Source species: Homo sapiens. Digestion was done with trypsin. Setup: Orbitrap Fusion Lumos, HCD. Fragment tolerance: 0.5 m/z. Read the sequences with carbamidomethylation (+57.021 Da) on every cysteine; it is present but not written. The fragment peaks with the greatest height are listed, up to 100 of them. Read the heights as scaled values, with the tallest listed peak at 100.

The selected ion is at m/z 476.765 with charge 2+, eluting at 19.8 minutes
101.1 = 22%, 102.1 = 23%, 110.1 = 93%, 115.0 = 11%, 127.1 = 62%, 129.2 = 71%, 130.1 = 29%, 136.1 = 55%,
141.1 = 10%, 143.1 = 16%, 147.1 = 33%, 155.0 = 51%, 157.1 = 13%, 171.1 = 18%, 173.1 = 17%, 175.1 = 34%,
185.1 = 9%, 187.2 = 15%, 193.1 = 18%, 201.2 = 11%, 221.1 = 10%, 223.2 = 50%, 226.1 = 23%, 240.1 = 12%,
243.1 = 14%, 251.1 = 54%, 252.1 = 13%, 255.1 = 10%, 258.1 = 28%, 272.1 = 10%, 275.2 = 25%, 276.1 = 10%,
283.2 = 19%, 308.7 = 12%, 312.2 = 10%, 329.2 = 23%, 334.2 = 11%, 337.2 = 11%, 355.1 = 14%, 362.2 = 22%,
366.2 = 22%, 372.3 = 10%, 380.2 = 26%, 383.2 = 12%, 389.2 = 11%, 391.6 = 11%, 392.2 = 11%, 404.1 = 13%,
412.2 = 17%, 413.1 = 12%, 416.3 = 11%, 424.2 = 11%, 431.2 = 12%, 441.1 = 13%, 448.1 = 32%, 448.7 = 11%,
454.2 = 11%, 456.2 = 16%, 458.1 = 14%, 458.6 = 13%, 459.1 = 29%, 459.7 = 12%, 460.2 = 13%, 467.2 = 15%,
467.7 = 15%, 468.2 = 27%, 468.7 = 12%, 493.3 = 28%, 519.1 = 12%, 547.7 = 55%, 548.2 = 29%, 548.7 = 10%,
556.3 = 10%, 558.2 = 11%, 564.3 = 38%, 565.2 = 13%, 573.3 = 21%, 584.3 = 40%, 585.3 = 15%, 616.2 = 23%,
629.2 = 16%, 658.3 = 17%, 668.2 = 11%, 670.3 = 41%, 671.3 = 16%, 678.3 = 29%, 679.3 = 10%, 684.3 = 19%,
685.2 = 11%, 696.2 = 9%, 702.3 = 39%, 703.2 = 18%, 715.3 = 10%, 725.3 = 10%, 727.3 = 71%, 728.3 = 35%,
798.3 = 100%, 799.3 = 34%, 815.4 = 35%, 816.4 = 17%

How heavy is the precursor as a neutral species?
That works out to 951.515 Da: (m/z − 1.00728) × 2.

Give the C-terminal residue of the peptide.
It is lysine (K).

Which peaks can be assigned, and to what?
ion	m/z
y1 +K	147.1
y2 +Q	275.2
y3 +N	389.2
y4 +A	460.2
y5 +L	573.3
y6 +E	702.3
y7 +L	815.4
b2 +HL	251.1
b3 +E	380.2
b4 +L	493.3
b5 +A	564.3
b6 +N	678.3
y2-17	258.1
y5-17	556.3
y6-18	684.3
b3-18	362.2
a2	223.2
p-18^2	467.7
b5+i	565.2
b6+i	679.3
y6-18+i	685.2
y6+i	703.2
y7+i	816.4

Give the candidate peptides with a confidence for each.
HLELANQK (prob. 0.99)

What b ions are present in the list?
b2, b3, b4, b5 and b6.

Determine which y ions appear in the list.
y1, y2, y3, y4, y5, y6 and y7.